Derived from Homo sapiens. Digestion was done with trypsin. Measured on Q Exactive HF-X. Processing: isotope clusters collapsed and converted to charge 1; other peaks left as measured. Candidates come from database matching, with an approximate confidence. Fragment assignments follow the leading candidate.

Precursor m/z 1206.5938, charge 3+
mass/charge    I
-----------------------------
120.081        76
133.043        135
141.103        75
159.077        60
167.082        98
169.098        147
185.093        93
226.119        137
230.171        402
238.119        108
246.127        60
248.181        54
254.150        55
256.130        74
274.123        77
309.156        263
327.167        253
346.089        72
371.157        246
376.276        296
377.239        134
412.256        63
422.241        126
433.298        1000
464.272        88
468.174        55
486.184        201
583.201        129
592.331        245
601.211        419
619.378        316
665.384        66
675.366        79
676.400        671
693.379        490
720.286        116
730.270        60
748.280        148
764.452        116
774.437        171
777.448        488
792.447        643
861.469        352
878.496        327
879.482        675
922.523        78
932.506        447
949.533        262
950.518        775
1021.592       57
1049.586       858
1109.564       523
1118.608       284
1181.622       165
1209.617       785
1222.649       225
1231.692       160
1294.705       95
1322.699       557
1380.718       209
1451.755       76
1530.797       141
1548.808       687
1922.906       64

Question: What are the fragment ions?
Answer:
y1 376.276
y2 433.298
y3 619.378
y4 676.400
y5 777.448
y6 878.496
y7 949.533
y8 1109.564
y9 1222.649
y11 1380.718
y12 1451.755
y13 1548.808
b1 377.239
b2 464.272
b3 592.331
b4 693.379
b5 792.447
b6 879.482
b7 950.518
b8 1049.586
b9 1209.617
b10 1322.699
b16 1922.906
y13-H2O 1530.797
b4-H2O 675.366
b5-H2O 774.437
b6-H2O 861.469
b7-H2O 932.506
a4 665.384
a5 764.452
a7 922.523
a8 1021.592
a9 1181.622
a10 1294.705
PA-CO internal 141.103
SA internal 159.077
PS-H2O internal 167.082
PA internal 169.098
PS internal 185.093
PAG internal 226.119
PSA-H2O internal 238.119
C[+57.0215]L-CO internal 246.127
PSA internal 256.130
C[+57.0215]L internal 274.123
PAGT internal 327.167
DDD internal 346.089
PSAD internal 371.157
PSADD internal 486.184
PSADDD internal 601.211
imm. F 120.081
imm. C(cam) 133.043
whole tag 230.171

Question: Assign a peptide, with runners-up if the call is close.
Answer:
- [+229.1629]-FSQTVSAVC[+57.0215]LPSADDDFPAGTLC[+57.0215]ATTGWGK[+229.1629]: 0.99

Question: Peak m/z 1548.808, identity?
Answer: m/z 1548.808, ion y13, the last 13 residues (PAGTLCATTGWGK), charge 1+.

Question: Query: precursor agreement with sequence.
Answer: The calculated value is m/z 1206.5934, and the resulting error is +0.3 ppm.

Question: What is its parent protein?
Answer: Chymotrypsinogen B2 (CTRB2, Q6GPI1), residues 132 to 161 (shared; other genes: 1).

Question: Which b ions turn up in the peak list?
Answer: b1, b2, b3, b4, b5, b6, b7, b8, b9, b10 and b16.